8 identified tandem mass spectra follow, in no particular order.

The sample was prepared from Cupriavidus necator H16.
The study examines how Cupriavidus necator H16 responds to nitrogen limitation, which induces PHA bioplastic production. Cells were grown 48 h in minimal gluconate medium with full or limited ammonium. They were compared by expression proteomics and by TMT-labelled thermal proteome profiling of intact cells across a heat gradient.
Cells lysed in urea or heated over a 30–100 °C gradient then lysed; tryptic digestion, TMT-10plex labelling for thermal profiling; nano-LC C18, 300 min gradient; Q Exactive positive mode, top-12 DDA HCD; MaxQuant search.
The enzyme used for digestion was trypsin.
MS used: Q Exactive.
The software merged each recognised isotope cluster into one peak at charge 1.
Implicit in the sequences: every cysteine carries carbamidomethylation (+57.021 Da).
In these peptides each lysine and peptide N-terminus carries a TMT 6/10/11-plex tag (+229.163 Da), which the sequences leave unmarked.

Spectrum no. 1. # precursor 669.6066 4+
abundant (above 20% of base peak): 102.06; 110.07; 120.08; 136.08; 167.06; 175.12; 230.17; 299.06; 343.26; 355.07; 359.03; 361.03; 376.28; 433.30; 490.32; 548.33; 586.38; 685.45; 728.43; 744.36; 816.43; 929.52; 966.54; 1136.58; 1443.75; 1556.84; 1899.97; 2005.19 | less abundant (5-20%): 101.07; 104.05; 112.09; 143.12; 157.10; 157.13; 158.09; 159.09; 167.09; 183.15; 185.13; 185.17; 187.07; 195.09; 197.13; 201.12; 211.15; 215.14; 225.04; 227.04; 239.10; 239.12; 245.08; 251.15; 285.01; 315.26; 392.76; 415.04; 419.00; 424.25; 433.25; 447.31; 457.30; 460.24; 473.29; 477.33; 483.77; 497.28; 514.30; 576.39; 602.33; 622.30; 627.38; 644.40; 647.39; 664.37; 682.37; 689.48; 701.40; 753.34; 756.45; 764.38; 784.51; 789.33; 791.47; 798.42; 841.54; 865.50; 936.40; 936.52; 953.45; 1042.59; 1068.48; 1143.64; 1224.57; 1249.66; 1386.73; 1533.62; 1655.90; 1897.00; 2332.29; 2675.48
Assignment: LFPGFETDIHGLVEDEVDGK
How sure: confident
Matched intensity: 39%; Neutral mass: 2674.397 Da
Ions assigned: 102.06 [Imm-E]; 110.07 [Imm-H]; 120.08 [Imm-F]; 230.17 [cleaved tag]; 315.26 [a1]; 343.26 [b1]; 376.28 [y1]; 433.30 [y2]; 490.32 [b2]; 548.33 [y3]; 644.40 [b4]; 647.39 [y4]; 791.47 [b5]; 1136.58 [b8]; 1249.66 [b9]; 1386.73 [b10]; 1443.75 [b11]; 1556.84 [b12]; 1655.90 [b13]; 1899.97 [b15]

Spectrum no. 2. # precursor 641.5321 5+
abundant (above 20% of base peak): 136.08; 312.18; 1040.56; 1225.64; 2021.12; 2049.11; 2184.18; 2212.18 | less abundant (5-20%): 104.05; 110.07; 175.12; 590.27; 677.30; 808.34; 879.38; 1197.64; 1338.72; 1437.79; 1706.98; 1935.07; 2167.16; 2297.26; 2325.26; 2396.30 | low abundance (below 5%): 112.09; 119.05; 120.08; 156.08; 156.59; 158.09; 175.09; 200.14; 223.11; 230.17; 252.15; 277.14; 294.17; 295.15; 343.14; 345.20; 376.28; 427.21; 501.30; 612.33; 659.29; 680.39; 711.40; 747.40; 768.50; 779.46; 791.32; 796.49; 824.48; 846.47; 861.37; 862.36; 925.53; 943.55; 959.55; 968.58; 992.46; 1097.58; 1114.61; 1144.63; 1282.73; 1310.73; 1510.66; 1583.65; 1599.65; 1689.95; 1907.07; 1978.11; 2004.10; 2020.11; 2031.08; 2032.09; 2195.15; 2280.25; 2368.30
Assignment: DRPVVEDGQIVIRPMNYLAMSYDHR
How sure: confident
Matched intensity: 91%; Neutral mass: 3202.624 Da
Ions assigned: 104.05 [Imm-M]; 110.07 [Imm-H]; 112.09 [Imm-R-NH3]; 136.08 [Imm-Y]; 156.59 [y2 2+]; 158.09 [y1-NH3]; 175.12 [y1]; 230.17 [cleaved tag]; 294.17 [y2-H2O]; 295.15 [y2-NH3]; 312.18 [y2]; 343.14 [PMN internal]; 345.20 [b1]; 427.21 [y3]; 501.30 [b2]; 590.27 [y4]; 659.29 [y5-H2O]; 677.30 [y5]; 680.39 [b4-NH3]; 768.50 [a5]; 779.46 [b5-NH3]; 791.32 [y6-NH3]; 796.49 [b5]; 808.34 [y6]; 861.37 [y7-H2O]; 862.36 [y7-NH3]; 879.38 [y7]; 925.53 [b6]; 992.46 [y8]; 1040.56 [b7]; 1097.58 [b8]; 1197.64 [a9]; 1225.64 [b9]; 1310.73 [a10]; 1338.72 [b10]; 1437.79 [b11]; 1689.95 [b13-NH3]; 1706.98 [b13]; 1907.07 [a15]; 1935.07 [b15]; 2021.12 [a16]; 2032.09 [b16-NH3]; 2049.11 [b16]; 2184.18 [a17]; 2195.15 [b17-NH3]; 2212.18 [b17]; 2297.26 [a18]; 2325.26 [b18]; 2368.30 [a19]; 2396.30 [b19]

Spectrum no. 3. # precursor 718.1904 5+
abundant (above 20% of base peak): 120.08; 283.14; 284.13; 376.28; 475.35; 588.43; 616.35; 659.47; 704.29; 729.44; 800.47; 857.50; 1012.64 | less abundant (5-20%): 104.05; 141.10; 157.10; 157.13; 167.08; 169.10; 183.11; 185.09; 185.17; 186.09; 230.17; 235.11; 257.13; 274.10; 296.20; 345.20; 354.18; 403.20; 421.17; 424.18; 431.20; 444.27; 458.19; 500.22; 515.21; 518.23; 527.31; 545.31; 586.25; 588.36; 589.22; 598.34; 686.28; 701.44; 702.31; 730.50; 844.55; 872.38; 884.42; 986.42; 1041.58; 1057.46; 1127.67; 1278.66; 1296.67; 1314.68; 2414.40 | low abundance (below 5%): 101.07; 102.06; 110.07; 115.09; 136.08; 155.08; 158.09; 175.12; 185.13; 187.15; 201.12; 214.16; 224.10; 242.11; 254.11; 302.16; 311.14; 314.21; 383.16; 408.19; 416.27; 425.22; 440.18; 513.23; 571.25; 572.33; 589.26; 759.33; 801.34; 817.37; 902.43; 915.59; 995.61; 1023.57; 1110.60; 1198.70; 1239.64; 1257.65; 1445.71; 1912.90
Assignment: DVTAIAGPSSEGMLVTLPADFSADPANAALVK
How sure: confident
Matched intensity: 83%; Neutral mass: 3585.916 Da
Ions assigned: 102.06 [Imm-E]; 104.05 [Imm-M]; 120.08 [Imm-F]; 141.10 [PA-CO internal]; 155.08 [GP internal]; 157.10 [PS-CO internal]; 157.13 [AI-CO internal]; 158.09 [AN-CO internal]; 167.08 [PS-H2O internal]; 169.10 [PA internal]; 183.11 [VT-H2O internal]; 185.09 [PS internal]; 185.13 [AI internal]; 186.09 [AN internal]; 201.12 [VT internal]; 224.10 [GPS-H2O internal]; 230.17 [cleaved tag]; 235.11 [FS internal]; 242.11 [GPS internal]; 257.13 [ANA internal]; 274.10 [SEG internal]; 283.14 [PAN internal]; 284.13 [PAD internal]; 296.20 [LVT-H2O internal]; 302.16 [GML internal]; 314.21 [LVT internal]; 345.20 [b1]; 354.18 [PANA internal]; 376.28 [y1]; 416.27 [a2]; 421.17 [ADFS internal]; 425.22 [PANAA internal]; 431.20 [EGML internal]; 444.27 [b2]; 458.19 [PSSEG internal]; 475.35 [y2]; 518.23 [PADFS internal]; 527.31 [b3-H2O]; 545.31 [b3]; 588.36 [a4]; 588.43 [y3]; 589.26 [PADFSA internal]; 598.34 [b4-H2O]; 616.35 [b4]; 659.47 [y4]; 701.44 [a5]; 729.44 [b5]; 730.50 [y5]; 800.47 [b6]; 844.55 [y6]; 857.50 [b7]; 915.59 [y7]; 995.61 [y8-NH3]; 1012.64 [y8]; 1023.57 [b9-H2O]; 1041.58 [b9]; 1110.60 [b10-H2O]; 1127.67 [y9]; 1198.70 [y10]; 1239.64 [b11-H2O]; 1257.65 [b11]; 1296.67 [b12-H2O]; 1314.68 [b12]; 1445.71 [b13]

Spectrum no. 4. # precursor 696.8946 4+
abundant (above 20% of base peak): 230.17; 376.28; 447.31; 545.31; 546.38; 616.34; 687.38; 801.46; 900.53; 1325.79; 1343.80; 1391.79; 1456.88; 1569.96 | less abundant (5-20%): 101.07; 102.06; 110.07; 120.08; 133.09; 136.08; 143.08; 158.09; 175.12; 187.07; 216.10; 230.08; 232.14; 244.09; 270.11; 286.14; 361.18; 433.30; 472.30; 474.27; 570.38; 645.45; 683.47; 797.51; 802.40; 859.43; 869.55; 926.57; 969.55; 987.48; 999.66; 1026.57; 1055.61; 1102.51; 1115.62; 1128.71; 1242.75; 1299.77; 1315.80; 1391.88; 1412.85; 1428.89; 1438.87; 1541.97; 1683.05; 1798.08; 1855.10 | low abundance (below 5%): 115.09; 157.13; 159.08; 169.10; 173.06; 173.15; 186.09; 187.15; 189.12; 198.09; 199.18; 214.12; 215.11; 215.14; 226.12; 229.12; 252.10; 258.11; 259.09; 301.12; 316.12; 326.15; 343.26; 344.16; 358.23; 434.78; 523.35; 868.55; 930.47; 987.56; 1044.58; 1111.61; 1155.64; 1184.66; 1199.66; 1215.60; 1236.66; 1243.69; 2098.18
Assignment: IEIGKENTIIIDGAGDAAAIEGR
How sure: confident
Matched intensity: 64%; Neutral mass: 2783.549 Da
Ions assigned: 102.06 [Imm-E]; 115.09 [AA-CO internal]; 143.08 [AA internal]; 158.09 [y1-NH3]; 159.08 [DA-CO internal]; 173.06 [DG internal]; 175.12 [y1]; 186.09 [GAG internal]; 187.07 [DA internal]; 187.15 [TI-CO internal]; 198.09 [NT-H2O internal]; 214.12 [AAA internal]; 215.11 [y2-NH3]; 215.14 [TI internal]; 216.10 [NT internal]; 229.12 [ID internal]; 230.17 [cleaved tag]; 232.14 [y2]; 244.09 [EN internal]; 258.11 [DAA internal]; 286.14 [IDG internal]; 301.12 [DGAG internal]; 343.26 [b1]; 344.16 [y3-NH3]; 361.18 [y3]; 472.30 [b2]; 474.27 [y4]; 545.31 [y5]; 616.34 [y6]; 687.38 [y7]; 802.40 [y8]; 859.43 [y9]; 930.47 [y10]; 987.48 [y11]; 999.66 [b5]; 1102.51 [y12]; 1128.71 [b6]; 1215.60 [y13]; 1242.75 [b7]; 1315.80 [a8]; 1325.79 [b8-H2O]; 1343.80 [b8]; 1428.89 [a9]; 1438.87 [b9-H2O]; 1456.88 [b9]; 1541.97 [a10]; 1569.96 [b10]; 1683.05 [b11]; 1798.08 [b12]; 1855.10 [b13]; 2098.18 [b16]

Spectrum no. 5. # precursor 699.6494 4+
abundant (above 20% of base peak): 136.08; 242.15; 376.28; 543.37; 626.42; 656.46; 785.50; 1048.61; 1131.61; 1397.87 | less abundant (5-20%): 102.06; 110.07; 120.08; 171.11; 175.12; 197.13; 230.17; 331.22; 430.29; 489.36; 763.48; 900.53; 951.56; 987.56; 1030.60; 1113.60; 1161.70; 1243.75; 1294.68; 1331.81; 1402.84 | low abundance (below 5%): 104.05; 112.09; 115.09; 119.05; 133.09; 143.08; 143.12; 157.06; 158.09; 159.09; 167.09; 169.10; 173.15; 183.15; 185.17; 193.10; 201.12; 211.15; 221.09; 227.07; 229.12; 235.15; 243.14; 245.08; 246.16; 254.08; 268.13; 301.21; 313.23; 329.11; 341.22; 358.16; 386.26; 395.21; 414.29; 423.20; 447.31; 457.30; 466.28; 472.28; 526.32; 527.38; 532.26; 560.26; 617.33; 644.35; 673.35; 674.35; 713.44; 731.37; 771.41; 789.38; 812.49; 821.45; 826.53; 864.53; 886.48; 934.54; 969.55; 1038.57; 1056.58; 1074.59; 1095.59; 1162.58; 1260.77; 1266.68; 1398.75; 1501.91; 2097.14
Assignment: TVLLEDSSGYVAAVIPSTHHLK
How sure: confident
Matched intensity: 75%; Neutral mass: 2794.568 Da
Ions assigned: 102.06 [Imm-E]; 110.07 [Imm-H]; 115.09 [AA-CO internal]; 136.08 [Imm-Y]; 143.08 [AA internal]; 143.12 [VA-CO internal]; 171.11 [VA internal]; 183.15 [IP-CO internal]; 193.10 [GY-CO internal]; 211.15 [IP internal]; 221.09 [GY internal]; 227.07 [ED-H2O internal]; 230.17 [cleaved tag]; 242.15 [VAA internal]; 243.14 [LE internal]; 245.08 [ED internal]; 331.22 [b1]; 341.22 [VAAV internal]; 358.16 [LED internal]; 376.28 [y1]; 423.20 [PSTH internal]; 430.29 [b2]; 489.36 [y2]; 543.37 [b3]; 560.26 [PSTHH internal]; 626.42 [y3]; 656.46 [b4]; 673.35 [PSTHHL internal]; 763.48 [y4]; 785.50 [b5]; 864.53 [y5]; 900.53 [b6]; 934.54 [y6-NH3]; 951.56 [y6]; 969.55 [b7-H2O]; 987.56 [b7]; 1030.60 [y7-H2O]; 1048.61 [y7]; 1056.58 [b8-H2O]; 1074.59 [b8]; 1113.60 [b9-H2O]; 1131.61 [b9]; 1161.70 [y8]; 1243.75 [y9-NH3]; 1260.77 [y9]; 1266.68 [a10]; 1294.68 [b10]; 1331.81 [y10]; 1402.84 [y11]; 1501.91 [y12]

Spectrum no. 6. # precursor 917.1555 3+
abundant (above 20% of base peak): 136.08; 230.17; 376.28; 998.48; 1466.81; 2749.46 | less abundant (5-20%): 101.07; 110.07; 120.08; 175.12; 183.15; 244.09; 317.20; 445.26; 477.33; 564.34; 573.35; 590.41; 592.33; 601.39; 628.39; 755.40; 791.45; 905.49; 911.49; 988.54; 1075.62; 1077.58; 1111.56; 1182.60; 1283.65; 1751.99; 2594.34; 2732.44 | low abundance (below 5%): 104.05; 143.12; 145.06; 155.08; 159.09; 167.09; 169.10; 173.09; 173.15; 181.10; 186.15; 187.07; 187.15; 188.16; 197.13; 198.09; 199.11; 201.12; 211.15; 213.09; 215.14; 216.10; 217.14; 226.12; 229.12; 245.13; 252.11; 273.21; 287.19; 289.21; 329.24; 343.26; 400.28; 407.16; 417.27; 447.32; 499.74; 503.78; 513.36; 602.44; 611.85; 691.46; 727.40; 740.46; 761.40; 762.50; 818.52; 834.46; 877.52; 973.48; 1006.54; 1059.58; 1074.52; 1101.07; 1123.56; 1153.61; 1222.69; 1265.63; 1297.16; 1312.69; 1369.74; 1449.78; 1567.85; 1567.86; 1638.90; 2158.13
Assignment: SQFYQDLATPFFGFNRPGAK
How sure: confident
Matched intensity: 67%; Neutral mass: 2748.445 Da
Ions assigned: 101.07 [Imm-Q]; 120.08 [Imm-F]; 136.08 [Imm-Y]; 155.08 [PG internal]; 173.09 [AT internal]; 181.10 [TP-H2O internal]; 199.11 [TP internal]; 201.12 [DL-CO internal]; 216.10 [QD-CO internal]; 217.14 [PF-CO internal]; 226.12 [PGA internal]; 229.12 [DL internal]; 230.17 [cleaved tag]; 244.09 [QD internal]; 245.13 [PF internal]; 289.21 [a1]; 317.20 [b1]; 376.28 [y1]; 407.16 [YQD internal]; 417.27 [a2]; 445.26 [b2]; 447.32 [y2]; 564.34 [a3]; 592.33 [b3]; 601.39 [y4]; 611.85 [y9 2+]; 727.40 [a4]; 740.46 [y5-NH3]; 755.40 [b4]; 911.49 [parent-NH3 3+]; 998.48 [b6]; 1075.62 [y8]; 1111.56 [b7]; 1123.56 [b17 2+]; 1182.60 [b8]; 1222.69 [y9]; 1265.63 [b9-H2O]; 1283.65 [b9]; 1369.74 [y10]; 1449.78 [y11-NH3]; 1466.81 [y11]; 1567.86 [y12]; 1638.90 [y13]; 1751.99 [y14]; 2158.13 [y17]; 2749.46 [parent]

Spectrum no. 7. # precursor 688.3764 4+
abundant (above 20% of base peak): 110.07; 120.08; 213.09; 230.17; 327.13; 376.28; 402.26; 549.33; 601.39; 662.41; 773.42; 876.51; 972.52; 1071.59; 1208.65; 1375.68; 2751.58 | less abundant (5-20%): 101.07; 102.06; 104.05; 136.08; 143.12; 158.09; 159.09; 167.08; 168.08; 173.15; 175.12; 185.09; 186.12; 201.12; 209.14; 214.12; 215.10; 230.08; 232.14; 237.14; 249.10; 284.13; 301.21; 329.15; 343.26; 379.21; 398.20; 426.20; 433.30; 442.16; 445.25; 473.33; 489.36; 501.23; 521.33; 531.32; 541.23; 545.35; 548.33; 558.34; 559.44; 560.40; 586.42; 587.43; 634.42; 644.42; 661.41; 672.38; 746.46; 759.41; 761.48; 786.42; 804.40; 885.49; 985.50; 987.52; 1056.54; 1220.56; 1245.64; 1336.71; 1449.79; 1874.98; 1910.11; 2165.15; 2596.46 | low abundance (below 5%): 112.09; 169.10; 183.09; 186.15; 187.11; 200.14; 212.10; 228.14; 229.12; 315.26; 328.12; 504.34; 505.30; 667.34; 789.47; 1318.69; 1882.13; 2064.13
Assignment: ATFIVDPDNVIQHVSVNNLNVGR
How sure: confident
Matched intensity: 60%; Neutral mass: 2749.476 Da
Ions assigned: 101.07 [Imm-Q]; 110.07 [Imm-H]; 112.09 [Imm-R-NH3]; 120.08 [Imm-F]; 158.09 [y1-NH3]; 169.10 [VS-H2O internal]; 175.12 [y1]; 185.09 [DP-CO internal]; 186.12 [NV-CO internal]; 187.11 [VS internal]; 200.14 [NL-CO internal]; 209.14 [HV-CO internal]; 213.09 [DP internal]; 214.12 [NV internal]; 215.10 [VD internal]; 228.14 [NL internal]; 230.08 [DN internal]; 230.17 [cleaved tag]; 232.14 [y2]; 237.14 [HV internal]; 301.21 [b1]; 327.13 [PDN internal]; 328.12 [DPD internal]; 329.15 [DNV internal]; 379.21 [IQH internal]; 402.26 [b2]; 426.20 [PDNV internal]; 442.16 [DPDN internal]; 445.25 [y4]; 521.33 [a3]; 531.32 [b3-H2O]; 549.33 [b3]; 558.34 [y5]; 634.42 [a4]; 662.41 [b4]; 667.34 [PDNVIQ internal]; 672.38 [y6]; 761.48 [b5]; 786.42 [y7]; 876.51 [b6]; 885.49 [y8]; 972.52 [y9]; 1071.59 [y10]; 1208.65 [y11]; 1336.71 [y12]; 1449.79 [y13]; 1874.98 [y17]

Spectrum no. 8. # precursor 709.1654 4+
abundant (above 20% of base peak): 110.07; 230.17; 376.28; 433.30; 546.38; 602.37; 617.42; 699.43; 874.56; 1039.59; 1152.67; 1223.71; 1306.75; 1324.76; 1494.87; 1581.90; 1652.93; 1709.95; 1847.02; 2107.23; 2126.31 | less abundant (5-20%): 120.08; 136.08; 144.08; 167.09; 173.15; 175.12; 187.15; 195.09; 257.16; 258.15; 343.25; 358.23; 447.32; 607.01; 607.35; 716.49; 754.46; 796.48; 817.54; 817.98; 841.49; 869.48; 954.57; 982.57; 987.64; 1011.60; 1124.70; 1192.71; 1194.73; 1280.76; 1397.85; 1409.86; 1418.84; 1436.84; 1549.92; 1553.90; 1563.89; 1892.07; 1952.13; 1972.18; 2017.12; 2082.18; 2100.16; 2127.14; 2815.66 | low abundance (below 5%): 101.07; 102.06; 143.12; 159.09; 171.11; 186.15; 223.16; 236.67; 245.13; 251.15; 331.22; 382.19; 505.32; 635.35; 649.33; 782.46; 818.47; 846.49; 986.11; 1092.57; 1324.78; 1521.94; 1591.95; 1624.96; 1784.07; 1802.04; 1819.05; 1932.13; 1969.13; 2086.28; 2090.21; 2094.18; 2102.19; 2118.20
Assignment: RNPGGASLGLATIGSAGHLGTVALGK
How sure: confident
Matched intensity: 62%; Neutral mass: 2832.632 Da
Ions assigned: 110.07 [Imm-H]; 143.12 [LG-CO internal]; 167.09 [GH-CO internal]; 171.11 [LG internal]; 195.09 [GH internal]; 223.16 [HL-CO internal]; 230.17 [cleaved tag]; 251.15 [HL internal]; 258.15 [SLG internal]; 376.28 [y1]; 433.30 [y2]; 546.38 [y3]; 617.42 [y4]; 716.49 [y5]; 754.46 [a6]; 782.46 [b6]; 817.54 [y6]; 818.47 [b16-NH3 2+]; 841.49 [a7]; 869.48 [b7]; 874.56 [y7]; 954.57 [a8]; 982.57 [b8]; 987.64 [y8]; 1011.60 [a9]; 1039.59 [b9]; 1124.70 [y9]; 1152.67 [b10]; 1223.71 [b11]; 1306.75 [b12-H2O]; 1324.76 [b12]; 1494.87 [b14]; 1553.90 [a15]; 1563.89 [b15-H2O]; 1581.90 [b15]; 1652.93 [b16]; 1709.95 [b17]; 1847.02 [b18]; 2017.12 [b20]; 2100.16 [b21-H2O]